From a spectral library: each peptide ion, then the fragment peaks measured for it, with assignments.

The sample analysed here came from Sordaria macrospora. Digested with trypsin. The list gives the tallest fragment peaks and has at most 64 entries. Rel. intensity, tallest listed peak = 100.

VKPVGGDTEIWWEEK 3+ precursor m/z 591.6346
129.102 79 (y1-H2O)
130.065 14
130.086 5 (y1-NH3)
132.080 6
141.102 6
147.113 8 (y1)
159.092 48 (imm W)
169.133 20 (internal PV-CO)
170.060 5
187.087 2
197.128 12 (internal PV)
214.097 4
228.169 10 (b2)
231.097 3 (internal TE)
240.134 3
254.150 4 (internal PVG)
258.145 14 (y2-H2O)
272.175 2 (internal IW-CO)
276.155 21 (y2)
300.171 5 (internal IW)
311.172 3 (internal PVGG)
316.127 3 (internal WE)
345.172 6 (internal WW-CO)
353.217 7
356.138 2
373.166 13 (internal WW)
387.187 26 (y3-H2O)
405.197 18 (y3)
426.196 19 (internal PVGGD)
442.159 3
445.170 6 (internal WEE)
460.163 3
485.175 2
502.206 9 (internal WWE)
509.235 8
527.245 7 (internal PVGGDT)
573.261 3 (y4-H2O)
615.287 3 (internal EIWW)
631.267 12
638.278 10 (y10-NH3++)
653.356 7 (b7)
656.289 21
736.397 6 (b8-H2O)
737.354 3
754.405 8 (b8)
759.331 4
769.366 8
777.355 100 (y5)
784.377 7
812.375 10
865.437 9 (b9-H2O)
866.423 4 (b9-NH3)
883.452 52 (b9)
890.439 40 (y6)
897.468 3
925.458 3
996.534 14 (b10)
997.517 2
1001.467 3 (y7-H2O)
1019.472 9 (y7)
1182.628 2 (b11)
1331.587 3 (y11-H2O)
1349.583 10 (y11)
1573.099 2
Confidence in the match: confident

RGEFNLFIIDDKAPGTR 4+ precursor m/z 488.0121
136.075 4
143.117 3
159.091 3
171.113 4
175.119 8 (y1)
183.112 6
187.144 9
197.152 3
199.180 20 (internal II-CO)
201.123 2 (internal ID-CO)
215.624 5 (y4++)
226.118 6 (internal APG)
227.175 5 (internal II)
229.118 3 (internal ID)
233.164 31 (internal LF-CO)
244.130 5 (internal DK)
261.159 14 (internal LF)
315.187 5 (y6++)
323.133 3
330.181 2
333.153 3
333.191 2 (y3)
341.144 3
343.171 19 (b3)
344.142 3 (internal IDD)
372.703 12 (y7++)
413.213 5 (y4-NH3)
430.243 67 (y4)
430.717 5
438.264 5
462.241 5
472.235 5 (b4-H2O)
490.242 23 (b4)
501.278 46 (y5)
525.265 4
545.303 7
576.287 12 (a5)
587.257 6 (b5-NH3)
596.812 2
604.283 100 (b5)
629.373 27 (y6)
646.364 5
689.373 33 (a6)
690.366 5
692.370 10
698.448 2
700.344 8 (b6-NH3)
717.368 55 (b6)
744.398 20 (y7)
749.352 5
802.420 14
805.456 2
819.414 6
836.438 10 (a7)
841.409 5 (y8-H2O)
847.414 11 (b7-NH3)
859.425 50 (y8)
862.481 9
864.434 23 (b7)
889.429 2
972.509 86 (y9)
977.510 3 (b8)
1085.583 42 (y10)
1232.661 24 (y11)
Confidence in the match: confident

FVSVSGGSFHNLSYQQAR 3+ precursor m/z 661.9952
147.111 4
159.113 19 (internal VS-CO)
175.119 8 (y1)
185.165 8
187.108 9 (internal VS)
196.457 3
199.180 5
213.160 15
219.149 100 (a2)
246.155 4 (y2)
247.144 28 (b2)
252.108 3 (internal HN)
259.075 3
289.114 2 (internal SGGS)
316.166 16 (b3-H2O)
326.244 12
334.176 7 (b3)
374.215 4 (y3)
446.272 3
502.274 9 (y4)
516.228 5
545.246 5
558.783 7 (y9++)
559.283 10 (b6-H2O)
573.241 3
590.317 3
653.310 5
658.349 6
665.334 9 (y5)
676.330 4
687.283 4
727.369 2
732.849 6 (y13++)
733.354 16
741.843 9
745.378 6
752.367 39 (y6)
759.346 6
773.845 17
776.368 22 (y14++)
776.870 50
826.406 10
855.416 4
865.454 27 (y7)
869.416 24 (y16++)
869.920 64 (b16++)
874.390 4
919.441 5
979.496 54 (y8)
987.469 4 (b10-H2O)
1096.487 6
1116.557 33 (y9)
1263.615 7 (y10)
1264.628 8 (y10 13C)
1302.572 5
1351.665 2
1407.677 3 (y12)
1447.662 4 (y13-NH3)
1465.684 4 (b14-NH3)
1528.667 4
1534.710 14 (y14-NH3)
1552.766 7
1702.798 5
1720.805 23 (b16-H2O)
Confidence in the match: confident

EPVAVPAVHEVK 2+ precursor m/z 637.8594
110.072 2 (imm H)
129.102 6 (y1-H2O)
136.076 3
141.102 26
143.118 4
147.113 4 (y1)
169.097 21
169.133 2
171.113 8
175.119 2
181.097 2
183.149 5
185.164 10
196.838 3
197.129 3
199.108 4 (a2)
209.092 5 (b2-H2O)
211.144 3
213.159 4
227.102 2 (b2)
244.166 4
246.181 3 (y2)
266.150 24
267.109 4
268.166 3 (internal PVA)
280.165 26
308.160 15 (b3-H2O)
308.196 6
334.174 2
351.202 16
351.240 8
366.178 4 (internal VHE)
379.195 47 (b4-H2O)
390.224 8 (y7++)
397.207 5 (b4)
405.225 5 (internal PAVH)
448.745 19
450.271 5
478.263 2 (b5-H2O)
512.284 9 (y4)
534.268 14 (internal PAVHE)
554.257 2
593.338 2
602.341 19
605.340 2
611.348 4 (y5)
633.336 18 (internal PAVHEV)
653.324 7
669.280 2
682.387 2 (y6)
761.431 2 (y7-H2O)
772.411 2
779.441 100 (y7)
782.372 11
784.367 3
799.431 6
803.436 3
863.452 4
878.504 12 (y8)
896.485 86
949.547 10 (y9)
1009.555 3
1048.608 5 (y10)
1106.622 30
Confidence in the match: confident